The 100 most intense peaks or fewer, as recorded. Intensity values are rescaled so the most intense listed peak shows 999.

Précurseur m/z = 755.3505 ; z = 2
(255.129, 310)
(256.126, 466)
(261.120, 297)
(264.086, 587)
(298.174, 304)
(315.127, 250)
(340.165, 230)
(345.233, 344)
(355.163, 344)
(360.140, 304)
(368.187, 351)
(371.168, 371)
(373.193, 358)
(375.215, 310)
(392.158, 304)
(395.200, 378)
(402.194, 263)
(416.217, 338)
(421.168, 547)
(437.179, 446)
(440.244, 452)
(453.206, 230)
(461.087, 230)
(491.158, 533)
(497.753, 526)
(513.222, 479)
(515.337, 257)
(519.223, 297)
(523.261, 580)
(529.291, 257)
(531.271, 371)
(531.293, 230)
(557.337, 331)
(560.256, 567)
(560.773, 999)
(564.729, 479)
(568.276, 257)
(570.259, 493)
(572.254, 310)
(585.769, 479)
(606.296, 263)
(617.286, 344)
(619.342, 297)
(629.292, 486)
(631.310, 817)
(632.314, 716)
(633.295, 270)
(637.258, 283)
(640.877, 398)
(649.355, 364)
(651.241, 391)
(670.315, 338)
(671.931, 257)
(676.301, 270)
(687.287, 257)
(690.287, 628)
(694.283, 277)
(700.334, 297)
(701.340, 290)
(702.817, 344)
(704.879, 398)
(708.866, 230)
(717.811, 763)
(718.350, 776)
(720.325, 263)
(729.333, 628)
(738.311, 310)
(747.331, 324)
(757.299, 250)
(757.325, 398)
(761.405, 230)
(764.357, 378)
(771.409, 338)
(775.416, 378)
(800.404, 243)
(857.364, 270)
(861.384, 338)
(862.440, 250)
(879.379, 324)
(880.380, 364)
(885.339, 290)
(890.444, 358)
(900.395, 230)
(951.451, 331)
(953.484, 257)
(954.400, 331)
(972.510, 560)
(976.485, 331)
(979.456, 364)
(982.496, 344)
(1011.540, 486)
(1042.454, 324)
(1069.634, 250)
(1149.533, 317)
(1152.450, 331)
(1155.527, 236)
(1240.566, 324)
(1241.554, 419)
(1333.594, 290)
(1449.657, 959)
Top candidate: GEAPIYSADLTMGAN (more likely than not)
Precursor neutral mass: 1508.686 Da
Matched peaks: y(3) at 261.120, b(4) at 355.163, y(4) at 392.158, y(6) at 606.296, b(6) at 631.310, b(7)-H2O at 700.334, b(7) at 718.350, y(9)-H2O at 861.384, y(9) at 879.379, y(9)+i at 880.380, y(10) at 1042.454, y(11) at 1155.527

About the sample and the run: Origin (species): Caulobacter vibrioides NA1000. Sample conditions: strain: NA1000; medium: PYE. Cleaved with trypsin. Spectra were acquired on timsTOF Pro.